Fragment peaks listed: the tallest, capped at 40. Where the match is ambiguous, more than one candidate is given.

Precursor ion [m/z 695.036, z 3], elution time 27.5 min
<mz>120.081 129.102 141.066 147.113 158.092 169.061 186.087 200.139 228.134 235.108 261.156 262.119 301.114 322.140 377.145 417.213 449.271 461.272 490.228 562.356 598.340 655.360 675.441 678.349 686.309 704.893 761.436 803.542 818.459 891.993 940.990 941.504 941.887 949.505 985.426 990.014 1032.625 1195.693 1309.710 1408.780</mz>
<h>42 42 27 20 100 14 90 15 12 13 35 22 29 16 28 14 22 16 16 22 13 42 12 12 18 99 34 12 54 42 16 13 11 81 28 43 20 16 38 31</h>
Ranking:
1. NADFNIVNYNDKILSSKK, firm, 99%
Modified residues: none; Formula: C92H147N25O30; Bond coverage: 12 of 17; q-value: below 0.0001; Source protein: Uncharacterized protein (Celly_2654, F0R9X6); Residues: 135-152; Organism: Cellulophaga lytica; Precursor neutral mass: 2082.086 Da
Fragment annotation: {"120.081": "Imm-F", "129.102": "y1-H2O+", "147.113": "y1+", "158.092": "a2+", "169.061": "b2-NH3+", "186.087": "b2+", "200.139": "internal-NI-CO", "228.134": "internal-NI", "262.119": "internal-FN", "301.114": "b3+", "377.145": "internal-DFN", "449.271": "y4+", "490.228": "internal-DFNI", "562.356": "y5+", "598.340": "y10++", "655.360": "y11++", "675.441": "y6+", "704.893": "y12++", "761.436": "y13++", "803.542": "y7+", "818.459": "y14++", "891.993": "y15++", "940.990": "y16-NH3++", "949.505": "y16++", "1309.710": "y11+", "1408.780": "y12+"}

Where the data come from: Species listed for the study: Cellulophaga lytica and Pseudosulfitobacter pseudonitzschiae. Sample conditions: material: cells from agar colonies; medium: RMAR agar (1.2% agar). The digest was prepared with trypsin. Note that the data were acquired on Orbitrap Exploris 480 with HCD fragmentation.